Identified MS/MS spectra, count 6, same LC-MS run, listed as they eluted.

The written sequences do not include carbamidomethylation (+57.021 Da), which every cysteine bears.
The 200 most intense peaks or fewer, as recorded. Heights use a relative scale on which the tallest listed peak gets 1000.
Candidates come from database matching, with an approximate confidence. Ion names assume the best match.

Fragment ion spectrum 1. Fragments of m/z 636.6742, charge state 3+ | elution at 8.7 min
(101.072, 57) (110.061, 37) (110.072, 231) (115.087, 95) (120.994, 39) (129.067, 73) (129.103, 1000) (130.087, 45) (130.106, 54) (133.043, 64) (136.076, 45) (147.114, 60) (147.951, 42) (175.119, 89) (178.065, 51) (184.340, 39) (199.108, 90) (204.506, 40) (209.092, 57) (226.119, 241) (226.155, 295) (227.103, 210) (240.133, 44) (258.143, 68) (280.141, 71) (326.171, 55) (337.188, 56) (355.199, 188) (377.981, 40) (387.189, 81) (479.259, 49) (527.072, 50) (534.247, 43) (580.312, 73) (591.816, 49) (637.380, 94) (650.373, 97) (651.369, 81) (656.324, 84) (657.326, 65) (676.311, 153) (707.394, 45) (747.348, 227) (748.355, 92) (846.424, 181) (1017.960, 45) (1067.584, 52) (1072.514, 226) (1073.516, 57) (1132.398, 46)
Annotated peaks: 147.11 y1, 534.25 y4, 676.31 y6, 747.35 y7, 846.42 y8, 1072.51 y10, 129.10 b2^2+, 130.09 y1-17, 258.14 y2-18, 387.19 y3-18, 199.11 int(EP-28), 209.09 int(EP-18), 226.12 int(PQ), 226.16 int(KP), 227.10 int(EP), 326.17 int(PEV), 337.19 int(PKE-18), 355.20 int(PKE), 580.31 int(PKEPQ), 101.07 immonium Q, 748.36 y7 isotope, 1073.52 y10 isotope
Peptide call: KKPKEPQPEVAAAEEEK, fairly confident
PTMs: none | Elemental formula: C83H138N22O29 | Explained intensity: 66% | Cleavages seen: 7 of 16 | Measured neutral mass: 1907.001 Da

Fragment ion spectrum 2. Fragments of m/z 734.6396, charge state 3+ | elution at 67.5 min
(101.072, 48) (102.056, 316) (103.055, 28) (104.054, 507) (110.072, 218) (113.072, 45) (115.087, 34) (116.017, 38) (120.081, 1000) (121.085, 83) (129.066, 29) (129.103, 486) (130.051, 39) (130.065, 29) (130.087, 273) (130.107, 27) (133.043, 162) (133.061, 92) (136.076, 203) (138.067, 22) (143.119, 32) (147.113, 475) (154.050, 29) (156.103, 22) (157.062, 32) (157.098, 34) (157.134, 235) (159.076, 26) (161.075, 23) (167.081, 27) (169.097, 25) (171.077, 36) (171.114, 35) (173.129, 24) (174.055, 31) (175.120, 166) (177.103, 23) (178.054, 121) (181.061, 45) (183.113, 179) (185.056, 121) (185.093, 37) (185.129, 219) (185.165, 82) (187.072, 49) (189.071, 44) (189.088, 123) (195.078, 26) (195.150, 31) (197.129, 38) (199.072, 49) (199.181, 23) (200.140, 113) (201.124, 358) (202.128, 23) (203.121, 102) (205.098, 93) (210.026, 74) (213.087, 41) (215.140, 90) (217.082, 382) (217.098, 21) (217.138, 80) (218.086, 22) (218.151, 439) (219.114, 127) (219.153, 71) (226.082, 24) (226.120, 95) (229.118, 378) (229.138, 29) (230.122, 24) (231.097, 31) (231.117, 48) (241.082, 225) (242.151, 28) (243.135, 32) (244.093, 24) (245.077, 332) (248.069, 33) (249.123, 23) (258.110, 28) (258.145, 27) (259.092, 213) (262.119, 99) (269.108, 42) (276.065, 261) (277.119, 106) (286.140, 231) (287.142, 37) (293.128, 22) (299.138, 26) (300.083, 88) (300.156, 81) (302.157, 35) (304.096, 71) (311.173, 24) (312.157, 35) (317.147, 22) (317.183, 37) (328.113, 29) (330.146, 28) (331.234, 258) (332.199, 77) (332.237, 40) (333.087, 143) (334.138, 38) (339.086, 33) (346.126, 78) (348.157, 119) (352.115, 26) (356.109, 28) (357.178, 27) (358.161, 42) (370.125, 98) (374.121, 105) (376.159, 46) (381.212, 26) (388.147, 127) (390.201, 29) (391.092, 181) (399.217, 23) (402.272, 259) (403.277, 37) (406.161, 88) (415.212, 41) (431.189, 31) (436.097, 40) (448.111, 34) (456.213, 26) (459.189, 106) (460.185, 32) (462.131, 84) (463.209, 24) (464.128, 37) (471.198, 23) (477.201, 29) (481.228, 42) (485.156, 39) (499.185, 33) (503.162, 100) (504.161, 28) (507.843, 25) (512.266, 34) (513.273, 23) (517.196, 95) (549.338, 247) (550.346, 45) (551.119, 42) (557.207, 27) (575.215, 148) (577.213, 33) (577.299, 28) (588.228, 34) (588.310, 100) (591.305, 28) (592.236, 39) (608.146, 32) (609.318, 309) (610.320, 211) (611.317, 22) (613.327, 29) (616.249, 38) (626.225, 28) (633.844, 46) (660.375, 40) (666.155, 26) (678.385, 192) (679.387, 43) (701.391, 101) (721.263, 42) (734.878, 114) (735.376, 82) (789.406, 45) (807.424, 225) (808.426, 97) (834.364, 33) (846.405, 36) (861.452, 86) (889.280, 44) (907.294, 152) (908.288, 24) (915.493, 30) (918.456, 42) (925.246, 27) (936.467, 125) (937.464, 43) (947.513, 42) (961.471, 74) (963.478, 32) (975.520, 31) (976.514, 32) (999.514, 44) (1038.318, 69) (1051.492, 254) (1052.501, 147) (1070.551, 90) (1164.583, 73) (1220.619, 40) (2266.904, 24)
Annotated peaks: 147.11 y1, 218.15 y2, 331.23 y3, 402.27 y4, 549.34 y5, 678.39 y6, 807.42 y7, 936.47 y8, 1051.49 y9, 1164.58 y10, 185.13 b2, 300.16 b3, 460.19 b4, 575.22 b5, 907.29 b8, 129.10 y1-18, 130.09 y1-17, 200.14 y2-18, 201.12 y2-17, 660.38 y6-18, 789.41 y7-18, 918.46 y8-18, 557.21 b5-18, 889.28 b8-18, 157.13 a2, 304.10 int(DGM), 330.15 int(EFA-18), 332.20 int(FAL), 333.09 int(CDG), 348.16 int(EFA), 356.11 int(DEE-18), 358.16 int(LDE), 374.12 int(DEE), 391.09 int(DCD), 406.16 int(EEF), 436.10 int(CDC), 448.11 int(DCDG), 462.13 int(ADCD), 464.13 int(CDGM), 477.20 int(EEFA), 503.16 int(DEEE), 102.06 immonium E, 104.05 immonium M, 120.08 immonium F, 133.04 immonium C(cam), 121.09 immonium F isotope, 202.13 y2-17 isotope, 219.15 y2 isotope, 332.24 y3 isotope, 403.28 y4 isotope, 550.35 y5 isotope, 679.39 y6 isotope, 808.43 y7 isotope, 937.46 y8 isotope, 1052.50 y9 isotope
Peptide call: LADCDCDGMLDEEEFALAK, confident
PTMs: only the fixed ones | Elemental formula: C90H140N22O36S3 | Explained intensity: 48% | Cleavages seen: 15 of 18 | Measured neutral mass: 2200.897 Da

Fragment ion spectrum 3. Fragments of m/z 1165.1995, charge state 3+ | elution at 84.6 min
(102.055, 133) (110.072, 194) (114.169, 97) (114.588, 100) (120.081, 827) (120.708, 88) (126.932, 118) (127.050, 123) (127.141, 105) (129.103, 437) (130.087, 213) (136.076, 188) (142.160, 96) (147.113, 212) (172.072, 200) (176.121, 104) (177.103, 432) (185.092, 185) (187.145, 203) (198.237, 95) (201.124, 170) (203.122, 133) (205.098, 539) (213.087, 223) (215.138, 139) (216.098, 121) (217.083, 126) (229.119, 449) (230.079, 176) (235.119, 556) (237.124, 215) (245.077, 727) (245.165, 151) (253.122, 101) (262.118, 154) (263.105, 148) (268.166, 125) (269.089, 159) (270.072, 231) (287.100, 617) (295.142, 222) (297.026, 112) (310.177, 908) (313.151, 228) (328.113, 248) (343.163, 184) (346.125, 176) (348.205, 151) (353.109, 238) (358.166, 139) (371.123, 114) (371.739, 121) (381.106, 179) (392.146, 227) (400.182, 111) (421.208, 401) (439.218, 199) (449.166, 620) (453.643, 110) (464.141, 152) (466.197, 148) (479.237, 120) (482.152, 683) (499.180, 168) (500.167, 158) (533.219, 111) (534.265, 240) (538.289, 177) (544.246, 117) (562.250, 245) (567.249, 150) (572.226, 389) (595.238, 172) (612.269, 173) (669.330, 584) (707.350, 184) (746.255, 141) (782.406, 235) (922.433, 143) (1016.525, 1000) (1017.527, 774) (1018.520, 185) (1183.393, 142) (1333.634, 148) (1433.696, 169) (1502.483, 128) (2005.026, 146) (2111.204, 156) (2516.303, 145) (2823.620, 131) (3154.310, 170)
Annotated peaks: 147.11 y1, 310.18 y2, 439.22 y3, 538.29 y4, 669.33 y5, 782.41 y6, 1016.53 y8, 1333.63 y11, 172.07 b2, 287.10 b3, 129.10 y1-18, 130.09 y1-17, 421.21 y3-18, 269.09 b3-18, 270.07 b3-17, 499.18 b5-18, 500.17 b5-17, 612.27 b6-18, 295.14 int(PSQ-18), 313.15 int(PSQ), 328.11 int(DET-18), 343.16 int(LND), 346.13 int(DET), 348.21 int(PHL), 392.15 int(FED), 400.18 int(PSQS), 449.17 int(GFED), 102.06 immonium E, 110.07 immonium H, 120.08 immonium F, 136.08 immonium Y, 1017.53 y8 isotope
Peptide call: GNDETIGFEDILNDPSQSEVMGEPHLMVEYK, fairly confident
PTMs: none | Elemental formula: C150H229N37O55S2 | Explained intensity: 48% | Cleavages seen: 10 of 30 | Measured neutral mass: 3492.577 Da

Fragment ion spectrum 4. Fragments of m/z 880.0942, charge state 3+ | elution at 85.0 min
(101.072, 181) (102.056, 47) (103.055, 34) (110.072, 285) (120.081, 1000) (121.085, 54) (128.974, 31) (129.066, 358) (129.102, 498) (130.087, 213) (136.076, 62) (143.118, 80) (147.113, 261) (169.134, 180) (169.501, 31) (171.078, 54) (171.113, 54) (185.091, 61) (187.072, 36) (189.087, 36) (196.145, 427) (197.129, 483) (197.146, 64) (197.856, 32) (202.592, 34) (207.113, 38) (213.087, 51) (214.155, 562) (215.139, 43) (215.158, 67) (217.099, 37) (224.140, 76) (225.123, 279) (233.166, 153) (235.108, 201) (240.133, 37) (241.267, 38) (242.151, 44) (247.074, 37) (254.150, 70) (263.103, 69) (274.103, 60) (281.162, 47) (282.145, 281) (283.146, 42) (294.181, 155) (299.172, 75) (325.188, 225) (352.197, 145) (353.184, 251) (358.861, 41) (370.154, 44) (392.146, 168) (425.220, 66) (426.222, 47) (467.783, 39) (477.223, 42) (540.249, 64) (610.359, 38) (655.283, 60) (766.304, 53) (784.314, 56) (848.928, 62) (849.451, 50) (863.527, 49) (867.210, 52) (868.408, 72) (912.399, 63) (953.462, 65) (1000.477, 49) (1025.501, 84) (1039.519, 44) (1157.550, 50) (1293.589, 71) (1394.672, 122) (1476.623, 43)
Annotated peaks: 147.11 y1, 294.18 y2, 425.22 y3, 540.25 y4, 655.28 y5, 784.31 y6, 912.40 y7, 1025.50 y8, 1293.59 y10, 1394.67 y11, 868.41 y14^2+, 953.46 y16^2+, 242.15 b2, 299.17 b3, 129.10 y1-18, 130.09 y1-17, 766.30 y6-18, 224.14 b2-18, 225.12 b2-17, 281.16 b3-18, 282.15 b3-17, 352.20 b4-18, 353.18 b4-17, 1000.48 b10-17, 101.07 a1, 214.16 a2, 129.07 int(GA), 143.12 int(IG-28), 171.11 int(IG), 187.07 int(EG), 197.13 int(LT-18), 207.11 int(FS-28), 215.14 int(LT), 217.10 int(FS-18), 235.11 int(FS), 247.07 int(DM), 274.10 int(SEG), 370.15 int(THM), 102.06 immonium E, 110.07 immonium H, 120.08 immonium F, 121.09 immonium F isotope, 215.16 a2 isotope, 283.15 b3-17 isotope
Peptide call: QIGAFSEGINNLTHMLKEDDMFK, confident
PTMs: none | Elemental formula: C115H180N30O37S2 | Explained intensity: 74% | Cleavages seen: 14 of 22 | Measured neutral mass: 2637.261 Da

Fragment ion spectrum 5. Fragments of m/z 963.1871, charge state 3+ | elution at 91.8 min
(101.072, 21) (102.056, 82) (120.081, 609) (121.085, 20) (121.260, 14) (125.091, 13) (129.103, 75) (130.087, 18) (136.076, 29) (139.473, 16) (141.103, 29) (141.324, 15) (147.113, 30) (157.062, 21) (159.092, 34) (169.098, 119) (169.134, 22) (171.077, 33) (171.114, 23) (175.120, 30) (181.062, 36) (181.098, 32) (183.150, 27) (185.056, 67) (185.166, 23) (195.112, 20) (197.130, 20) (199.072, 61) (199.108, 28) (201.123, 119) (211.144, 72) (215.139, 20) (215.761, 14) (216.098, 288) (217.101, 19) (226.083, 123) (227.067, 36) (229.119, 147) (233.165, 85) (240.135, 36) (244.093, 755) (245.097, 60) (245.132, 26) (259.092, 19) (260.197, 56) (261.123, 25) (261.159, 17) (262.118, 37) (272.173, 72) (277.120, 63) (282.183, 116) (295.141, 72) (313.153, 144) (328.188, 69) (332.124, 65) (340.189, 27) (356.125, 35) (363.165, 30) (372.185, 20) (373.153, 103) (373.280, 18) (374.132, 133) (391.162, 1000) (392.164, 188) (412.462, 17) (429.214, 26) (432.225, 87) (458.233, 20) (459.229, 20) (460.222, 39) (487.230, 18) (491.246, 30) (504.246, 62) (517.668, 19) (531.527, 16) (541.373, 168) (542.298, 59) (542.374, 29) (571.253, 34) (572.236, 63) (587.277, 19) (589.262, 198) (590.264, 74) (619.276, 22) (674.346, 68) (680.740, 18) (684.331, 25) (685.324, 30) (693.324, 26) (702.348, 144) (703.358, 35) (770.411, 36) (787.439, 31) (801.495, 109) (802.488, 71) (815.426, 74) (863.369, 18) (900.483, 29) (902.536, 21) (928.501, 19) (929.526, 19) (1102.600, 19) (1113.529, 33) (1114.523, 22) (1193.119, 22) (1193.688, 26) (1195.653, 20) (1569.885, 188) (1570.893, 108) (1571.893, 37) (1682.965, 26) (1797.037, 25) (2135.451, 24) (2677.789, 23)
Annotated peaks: 147.11 y1, 260.20 y2, 373.28 y3, 541.37 y5, 801.50 y7, 902.54 y8, 1102.60 y10, 1569.89 y14, 1682.97 y15, 244.09 b2, 391.16 b3, 504.25 b4, 702.35 b6, 129.10 y1-18, 130.09 y1-17, 226.08 b2-18, 227.07 b2-17, 373.15 b3-18, 374.13 b3-17, 684.33 b6-18, 685.32 b6-17, 216.10 a2, 363.17 a3, 141.10 int(PA-28), 169.10 int(PA), 171.11 int(PT-28), 181.10 int(PT-18), 183.15 int(IP-28), 199.11 int(PT), 211.14 int(IP), 233.17 int(FI-28), 261.12 int(PY), 261.16 int(FI), 262.12 int(NF), 277.12 int(EF), 282.18 int(PAL), 295.14 int(PTN-18), 313.15 int(PTN), 340.19 int(PLE), 429.21 int(PYPA), 460.22 int(PTNF), 542.30 int(PYPAL), 589.26 int(PTNFE), 102.06 immonium E, 120.08 immonium F, 136.08 immonium Y, 121.09 immonium F isotope, 217.10 a2 isotope, 245.10 b2 isotope, 392.16 b3 isotope, 542.37 y5 isotope, 590.26 int(PTNFE) isotope, 703.36 b6 isotope, 1570.89 y14 isotope, 1571.89 y14 2nd isotope
Peptide call: NEFIPTNFEILPLEKEATPYPALIK, confident
PTMs: none | Elemental formula: C137H211N29O39 | Explained intensity: 74% | Cleavages seen: 13 of 24 | Measured neutral mass: 2886.539 Da

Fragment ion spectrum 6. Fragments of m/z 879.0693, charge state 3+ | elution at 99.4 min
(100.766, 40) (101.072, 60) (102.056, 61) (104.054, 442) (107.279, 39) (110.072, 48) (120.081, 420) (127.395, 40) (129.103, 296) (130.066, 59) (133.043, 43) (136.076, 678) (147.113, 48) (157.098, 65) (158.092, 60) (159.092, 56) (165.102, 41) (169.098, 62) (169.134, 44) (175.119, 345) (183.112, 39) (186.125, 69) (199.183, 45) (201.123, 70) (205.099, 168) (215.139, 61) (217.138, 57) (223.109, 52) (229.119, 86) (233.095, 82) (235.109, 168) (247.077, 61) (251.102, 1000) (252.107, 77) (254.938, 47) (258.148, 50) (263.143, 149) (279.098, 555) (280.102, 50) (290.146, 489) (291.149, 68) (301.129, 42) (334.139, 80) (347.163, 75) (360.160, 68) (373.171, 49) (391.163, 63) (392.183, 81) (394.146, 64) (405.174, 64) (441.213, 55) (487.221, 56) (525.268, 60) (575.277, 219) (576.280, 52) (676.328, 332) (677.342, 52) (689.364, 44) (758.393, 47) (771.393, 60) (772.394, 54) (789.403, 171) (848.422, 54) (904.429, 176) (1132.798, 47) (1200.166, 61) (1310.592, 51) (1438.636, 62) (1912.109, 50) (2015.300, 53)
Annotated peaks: 175.12 y1, 290.15 y2, 405.17 y3, 575.28 y5, 676.33 y6, 1438.64 y12, 279.10 b2, 392.18 b3, 158.09 y1-17, 771.39 y7-18, 251.10 a2, 129.10 int(VG-28), 157.10 int(VG), 186.13 int(GK), 201.12 int(DL-28), 215.14 int(LT), 229.12 int(DL), 247.08 int(MD), 360.16 int(IMD), 391.16 int(DFQ), 394.15 int(MDF), 101.07 immonium Q, 102.06 immonium E, 104.05 immonium M, 120.08 immonium F, 136.08 immonium Y, 252.11 a2 isotope, 280.10 b2 isotope, 291.15 y2 isotope, 576.28 y5 isotope, 772.39 y7-18 isotope
Peptide call: N(deam)YIMDFQVGKEFEEDLTGIDDR, fairly confident
PTMs: deamidation on N1 | Elemental formula: C115H171N27O42S | Explained intensity: 70% | Cleavages seen: 8 of 21 | Measured neutral mass: 2634.186 Da

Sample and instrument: The sample material stems from Homo sapiens. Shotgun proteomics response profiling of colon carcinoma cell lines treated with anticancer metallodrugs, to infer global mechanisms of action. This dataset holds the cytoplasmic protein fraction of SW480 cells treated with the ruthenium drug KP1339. Sample conditions: strain: SW480; material: cells; health: colon carcinoma; treatment: KP1339; extract: cytoplasmic fraction; method: Q Exactive shotgun proteomics. The enzyme used for digestion was trypsin. The spectra were recorded with HCD fragmentation.